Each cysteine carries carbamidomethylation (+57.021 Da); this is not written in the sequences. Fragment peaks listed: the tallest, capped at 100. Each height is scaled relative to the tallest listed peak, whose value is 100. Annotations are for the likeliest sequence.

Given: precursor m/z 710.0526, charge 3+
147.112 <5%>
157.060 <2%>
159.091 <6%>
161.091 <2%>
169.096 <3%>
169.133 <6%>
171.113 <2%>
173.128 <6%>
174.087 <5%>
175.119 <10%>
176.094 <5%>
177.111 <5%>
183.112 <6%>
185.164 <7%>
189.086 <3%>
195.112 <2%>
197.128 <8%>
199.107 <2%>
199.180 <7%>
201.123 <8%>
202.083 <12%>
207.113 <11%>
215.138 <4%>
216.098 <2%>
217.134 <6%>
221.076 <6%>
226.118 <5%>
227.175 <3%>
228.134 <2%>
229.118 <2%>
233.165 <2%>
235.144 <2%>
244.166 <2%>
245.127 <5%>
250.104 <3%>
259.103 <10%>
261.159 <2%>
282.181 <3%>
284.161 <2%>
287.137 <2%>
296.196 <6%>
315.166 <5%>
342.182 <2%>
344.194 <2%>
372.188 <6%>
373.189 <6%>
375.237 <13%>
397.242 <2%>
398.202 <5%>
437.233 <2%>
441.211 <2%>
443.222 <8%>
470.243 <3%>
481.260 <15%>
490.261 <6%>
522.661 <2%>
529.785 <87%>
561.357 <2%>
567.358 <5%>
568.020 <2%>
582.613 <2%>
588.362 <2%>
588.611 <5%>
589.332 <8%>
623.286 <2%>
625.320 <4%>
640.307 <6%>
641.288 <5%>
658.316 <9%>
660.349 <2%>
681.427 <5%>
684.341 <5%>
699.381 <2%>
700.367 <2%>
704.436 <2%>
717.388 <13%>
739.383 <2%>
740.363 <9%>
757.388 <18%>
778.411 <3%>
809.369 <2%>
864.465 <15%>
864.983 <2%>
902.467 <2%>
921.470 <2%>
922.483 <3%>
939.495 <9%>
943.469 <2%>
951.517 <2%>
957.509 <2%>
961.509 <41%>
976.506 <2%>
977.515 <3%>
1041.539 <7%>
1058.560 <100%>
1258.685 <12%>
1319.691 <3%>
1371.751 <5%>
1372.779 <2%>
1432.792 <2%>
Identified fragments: 171.113 is internal-GL, 173.128 is internal-IS-CO, 174.087 is a2, 175.119 is y1, 183.112 is internal-IS-H2O, 195.112 is internal-PP, 201.123 is internal-IS, 202.083 is b2, 216.098 is internal-SQ, 228.134 is internal-QV, 229.118 is internal-DL, 245.127 is y2-NH3, 259.103 is b3, 287.137 is internal-ASQ, 315.166 is internal-SQV, 342.182 is internal-PPF, 344.194 is a4, 372.188 is b4, 373.189 is internal-PFQ, 375.237 is y3, 443.222 is b5, 470.243 is internal-PPFQ, 481.260 is y8++, 490.261 is y4, 529.785 is y9++, 589.332 is y5, 640.307 is b7-H2O, 641.288 is b7-NH3, 658.316 is b7, 699.381 is y6-H2O, 700.367 is y6-NH3, 717.388 is y6, 739.383 is b8-H2O, 740.363 is b8-NH3, 757.388 is b8, 864.465 is y7, 939.495 is b10-H2O, 957.509 is b10, 961.509 is y8, 1041.539 is y9-NH3, 1058.560 is y9, 1258.685 is y11, 1371.751 is y12
Hits: {"NSGLASQVISIPPFQVDLSR": "99%"}
Formula: C94H154N26O30
Monoisotopic mass: 2127.1324 Da
Precursor error: +1.7 ppm
Backbone bonds with an ion: 16 of 19
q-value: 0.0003
Stretches of unproven order: N1-S2, S6-Q7, L18-S19

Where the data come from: Peptides were produced with trypsin as the protease. Peptides were fragmented with HCD.